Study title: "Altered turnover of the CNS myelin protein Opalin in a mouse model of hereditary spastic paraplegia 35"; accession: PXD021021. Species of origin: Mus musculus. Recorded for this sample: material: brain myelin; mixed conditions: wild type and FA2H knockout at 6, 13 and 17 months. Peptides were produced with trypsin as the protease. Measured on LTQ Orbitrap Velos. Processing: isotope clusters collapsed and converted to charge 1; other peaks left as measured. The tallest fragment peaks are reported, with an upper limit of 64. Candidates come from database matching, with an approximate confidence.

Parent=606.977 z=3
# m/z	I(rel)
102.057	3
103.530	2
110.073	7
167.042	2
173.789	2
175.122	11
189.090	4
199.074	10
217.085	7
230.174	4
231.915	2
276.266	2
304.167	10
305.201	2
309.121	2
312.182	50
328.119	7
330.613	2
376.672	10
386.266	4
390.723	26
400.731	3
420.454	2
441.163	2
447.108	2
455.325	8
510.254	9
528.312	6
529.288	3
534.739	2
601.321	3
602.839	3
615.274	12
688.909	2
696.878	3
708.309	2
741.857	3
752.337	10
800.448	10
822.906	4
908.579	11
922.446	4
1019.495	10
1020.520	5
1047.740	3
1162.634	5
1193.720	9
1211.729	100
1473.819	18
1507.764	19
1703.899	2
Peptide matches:
#1 DTEPK[TMT6plex]PGLHGMDHR [0.99]
Modified residues: a TMT 6/10/11-plex tag on K5; Molecular formula: C74[13C]4H124N23[15N]O24S; Monoisotopic mass: 1817.9046 Da; Source protein: IQ motif and SEC7 domain-containing protein 1 (Iqsec1, Q8R0S2); Position in protein: 276-289; Precursor neutral mass: 1817.909 Da; Stretches of unproven order: P4-K5, G7-L8, G10-M11
Fragment assignments: imm E (102.057) | imm H (110.073) | y1+ (175.122) | a2+ (189.090) | b2-H2O+ (199.074) | b2+ (217.085) | tag ion (230.174) | y2+ (312.182) | b3-H2O+ (328.119) | y6++ (376.672) | b5++ (400.731) | internal-HGMD (441.163) | internal-PK[TMT6plex] (455.325) | y9++ (510.254) | b9++ (602.839) | y5+ (615.274) | b11++ (696.878) | y6+ (752.337) | b5+ (800.448) | y8+ (922.446) | y9+ (1019.495) | y11+ (1473.819) | b12+ (1507.764) | y13+ (1703.899)